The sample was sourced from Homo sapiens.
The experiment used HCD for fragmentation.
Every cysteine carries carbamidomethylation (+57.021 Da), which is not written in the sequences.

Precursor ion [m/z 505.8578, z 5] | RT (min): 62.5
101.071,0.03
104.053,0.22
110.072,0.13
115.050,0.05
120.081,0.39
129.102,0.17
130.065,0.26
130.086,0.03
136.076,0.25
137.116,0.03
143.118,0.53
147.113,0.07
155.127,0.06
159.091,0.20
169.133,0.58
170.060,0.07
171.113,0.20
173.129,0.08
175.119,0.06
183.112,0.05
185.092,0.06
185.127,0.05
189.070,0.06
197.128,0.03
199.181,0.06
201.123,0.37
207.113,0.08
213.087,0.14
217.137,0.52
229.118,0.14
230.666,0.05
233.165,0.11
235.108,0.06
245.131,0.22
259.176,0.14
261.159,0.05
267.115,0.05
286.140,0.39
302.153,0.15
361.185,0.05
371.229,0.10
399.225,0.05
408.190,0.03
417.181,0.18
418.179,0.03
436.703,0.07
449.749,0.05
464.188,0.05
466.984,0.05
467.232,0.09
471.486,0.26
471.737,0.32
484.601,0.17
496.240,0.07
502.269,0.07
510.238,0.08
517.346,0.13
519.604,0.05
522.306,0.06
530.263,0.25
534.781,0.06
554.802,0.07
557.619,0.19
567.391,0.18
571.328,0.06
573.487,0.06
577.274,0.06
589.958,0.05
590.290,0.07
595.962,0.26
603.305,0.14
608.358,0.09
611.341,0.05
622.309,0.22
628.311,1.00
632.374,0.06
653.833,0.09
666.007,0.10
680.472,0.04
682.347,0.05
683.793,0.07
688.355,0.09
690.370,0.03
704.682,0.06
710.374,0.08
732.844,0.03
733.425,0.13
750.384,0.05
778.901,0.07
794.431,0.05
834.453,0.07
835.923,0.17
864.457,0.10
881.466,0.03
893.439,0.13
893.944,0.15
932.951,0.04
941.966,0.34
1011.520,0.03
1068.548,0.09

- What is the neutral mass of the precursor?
  Take the m/z, subtract 1.00728, multiply what remains by 5, and you get 2524.253 Da.

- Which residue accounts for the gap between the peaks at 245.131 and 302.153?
  The gap amounts to 57.022; the matching residue is glycine (G) at residue mass 57.021.

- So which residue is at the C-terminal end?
  L/I, leucine or isoleucine.

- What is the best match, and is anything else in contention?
  IMGLDLPDGGHLTHGYMSDVKRI
Conf.: 99%

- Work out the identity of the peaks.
  1011.520 = y8, 1068.548 = y9, 534.781 = y9 2+, 603.305 = y10 2+, 653.833 = y11 2+, 710.374 = y12 2+, 778.901 = y13 2+, 519.604 = y13 3+, 835.923 = y15 2+, 557.619 = y15 3+, 893.439 = y16 2+, 595.962 = y16 3+, 941.966 = y17 2+, 628.311 = y17 3+, 666.007 = y18 3+, 245.131 = b2, 302.153 = b3, 530.263 = b5, 932.951 = y17-H2O 2+, 217.137 = a2, 502.269 = a5, 286.140 = int GLD, 399.225 = int GLDL, 417.181 = int MGLD, 464.188 = int PDGGH, 577.274 = int PDGGHL, 104.053 = imm(M), 110.072 = imm(H), 136.076 = imm(Y), 893.944 = y16 2+ iso1